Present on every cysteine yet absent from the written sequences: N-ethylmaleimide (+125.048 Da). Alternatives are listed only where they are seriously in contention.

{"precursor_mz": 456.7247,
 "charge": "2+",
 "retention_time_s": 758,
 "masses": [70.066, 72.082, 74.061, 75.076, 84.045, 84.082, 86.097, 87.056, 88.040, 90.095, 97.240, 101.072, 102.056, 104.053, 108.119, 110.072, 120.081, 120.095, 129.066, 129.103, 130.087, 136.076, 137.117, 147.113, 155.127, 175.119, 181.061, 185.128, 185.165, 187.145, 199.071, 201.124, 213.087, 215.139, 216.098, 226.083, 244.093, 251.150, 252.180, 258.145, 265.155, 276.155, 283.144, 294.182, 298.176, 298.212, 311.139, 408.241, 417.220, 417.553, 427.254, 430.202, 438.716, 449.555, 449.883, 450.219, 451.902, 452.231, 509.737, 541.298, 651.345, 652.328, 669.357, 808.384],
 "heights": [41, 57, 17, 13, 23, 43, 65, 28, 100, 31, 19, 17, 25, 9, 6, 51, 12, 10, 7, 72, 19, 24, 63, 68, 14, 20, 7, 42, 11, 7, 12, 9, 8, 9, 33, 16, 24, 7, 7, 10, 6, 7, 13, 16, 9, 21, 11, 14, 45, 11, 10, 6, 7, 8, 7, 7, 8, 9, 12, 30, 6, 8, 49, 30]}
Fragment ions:
mz,ion
185.128,y1
298.212,y2
427.254,y3
541.298,y4
669.357,y5
244.093,b2
651.345,y5-H2O
652.328,y5-NH3
226.083,b2-H2O
87.056,a1
216.098,a2
84.045,E-H2O immonium
86.097,L/I immonium
101.072,Q immonium
102.056,E immonium
Possible sequences:
#1 NEQNEIR(+10.01)	99%
Elemental formula: C29[13C]6H59N9[15N]4O15; Calculated mass: 911.4336 Da; Mass error: +1.3 ppm; Intensity explained: 28%; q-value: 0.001; Source protein: UTP--glucose-1-phosphate uridylyltransferase (Ugp, Q9VSW1); Residues: 107-113; Precursor neutral mass: 911.435 Da

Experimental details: Species sampled: Drosophila melanogaster. Sample conditions: strain: S2R+; material: cells; silac mix: Hakai knockdown (heavy) vs lacZ control knockdown (light), forward. Proteolytic enzyme: trypsin. For these measurements the instrument was Q Exactive Plus and fragmentation was done by HCD.